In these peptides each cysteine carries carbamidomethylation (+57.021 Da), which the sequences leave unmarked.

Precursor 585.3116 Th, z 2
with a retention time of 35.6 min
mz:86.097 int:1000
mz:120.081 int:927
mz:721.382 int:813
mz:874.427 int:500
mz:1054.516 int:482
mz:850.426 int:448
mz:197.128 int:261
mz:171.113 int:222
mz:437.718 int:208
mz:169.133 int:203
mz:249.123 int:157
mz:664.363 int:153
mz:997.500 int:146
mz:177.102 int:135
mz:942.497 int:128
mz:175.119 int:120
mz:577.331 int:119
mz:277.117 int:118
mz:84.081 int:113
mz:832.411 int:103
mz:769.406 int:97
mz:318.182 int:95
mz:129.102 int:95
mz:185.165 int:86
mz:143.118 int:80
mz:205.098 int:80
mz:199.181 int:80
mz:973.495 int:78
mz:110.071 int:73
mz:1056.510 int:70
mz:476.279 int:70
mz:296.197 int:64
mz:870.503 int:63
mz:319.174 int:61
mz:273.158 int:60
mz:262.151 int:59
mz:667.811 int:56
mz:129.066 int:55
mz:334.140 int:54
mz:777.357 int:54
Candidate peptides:
1. VPVPTLEDSGR [0.90]
Modifications: none
Monoisotopic mass: 1168.6088 Da
Precursor mass error: -0.1 ppm
Matched intensity: 32%
From protein: Carnitine O-acetyltransferase (RAM_35440, A0A9R0P3K1)
Location: 20-30
Organism: Amycolatopsis mediterranei
Fragment matches:
mz:86.097 int:1000 immonium L/I
mz:120.081 int:927 ?
mz:721.382 int:813 ?
mz:874.427 int:500 y8
mz:1054.516 int:482 ?
mz:850.426 int:448 ?
mz:197.128 int:261 b2
mz:171.113 int:222 ?
mz:437.718 int:208 y8²⁺
mz:169.133 int:203 a2
mz:249.123 int:157 ?
mz:664.363 int:153 ?
mz:997.500 int:146 ?
mz:177.102 int:135 ?
mz:942.497 int:128 ?
mz:175.119 int:120 y1
mz:577.331 int:119 ?
mz:277.117 int:118 ?
mz:84.081 int:113 ?
mz:832.411 int:103 ?
mz:769.406 int:97 ?
mz:318.182 int:95 ?
mz:129.102 int:95 ?
mz:185.165 int:86 ?
mz:143.118 int:80 ?
mz:205.098 int:80 ?
mz:199.181 int:80 ?
mz:973.495 int:78 y9
mz:110.071 int:73 ?
mz:1056.510 int:70 ?
mz:476.279 int:70 ?
mz:296.197 int:64 b3
mz:870.503 int:63 ?
mz:319.174 int:61 y3
mz:273.158 int:60 ?
mz:262.151 int:59 ?
mz:667.811 int:56 ?
mz:129.066 int:55 ?
mz:334.140 int:54 ?
mz:777.357 int:54 ?
Further peaks fit a co-eluting peptide: IGFEGSTTISR (2+), giving 171.113 -> b2; 262.151 -> y2; 318.182 -> b3; 476.279 -> y4; 577.331 -> y5; 664.363 -> y6; 721.382 -> y7; 850.426 -> y8; 997.500 -> y9; 1054.516 -> y10

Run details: The sample was taken from Amycolatopsis mediterranei S699. Experimental condition: material: cells. Protease: trypsin. These spectra were measured on Q Exactive.